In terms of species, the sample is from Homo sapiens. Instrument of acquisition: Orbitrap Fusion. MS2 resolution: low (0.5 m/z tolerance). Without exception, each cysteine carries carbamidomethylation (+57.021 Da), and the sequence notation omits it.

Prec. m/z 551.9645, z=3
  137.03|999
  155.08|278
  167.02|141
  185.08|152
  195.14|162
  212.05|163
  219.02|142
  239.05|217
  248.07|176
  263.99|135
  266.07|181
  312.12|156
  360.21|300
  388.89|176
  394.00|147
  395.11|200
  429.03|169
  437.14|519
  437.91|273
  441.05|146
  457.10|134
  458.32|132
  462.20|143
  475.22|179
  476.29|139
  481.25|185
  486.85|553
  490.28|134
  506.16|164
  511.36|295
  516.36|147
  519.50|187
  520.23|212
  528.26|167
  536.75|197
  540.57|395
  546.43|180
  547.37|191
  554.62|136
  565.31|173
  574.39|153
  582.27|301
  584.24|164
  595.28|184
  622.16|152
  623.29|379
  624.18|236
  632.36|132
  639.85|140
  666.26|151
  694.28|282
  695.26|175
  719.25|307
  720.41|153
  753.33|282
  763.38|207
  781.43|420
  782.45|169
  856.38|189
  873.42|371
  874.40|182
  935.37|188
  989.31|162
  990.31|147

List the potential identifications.
* R[+10.0083]VTQGAASPGHGIQEK[+8.0142], probability 99%

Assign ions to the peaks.
y_1-18 (137.03) | y_8^2 (437.14) | b_8 (781.43) | b_6 (623.29) | y_8 (873.42) | y_6 (719.25) | y_5 (582.27) | y_6^2 (360.21) | b_7 (694.28) | y_1 (155.08) | b_8-18 (763.38) | y_3-17 (395.11) | b_11^2 (536.75) | y_8-17 (856.38) | b_10 (935.37) | a_6 (595.28) | y_8 M+1 (874.40) | b_2 or y_2-18 (266.07) | b_4^2 or b_2-18 (248.07) | y_7^2 (388.89) | b_12^2 or y_5-17 (565.31) | b_8 M+1 (782.45) | b_6^2 (312.12) | y_6 M+1 (720.41) | y_10^2 (516.36)

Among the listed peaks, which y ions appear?
y1, y5, y6, y7, y8 and y10.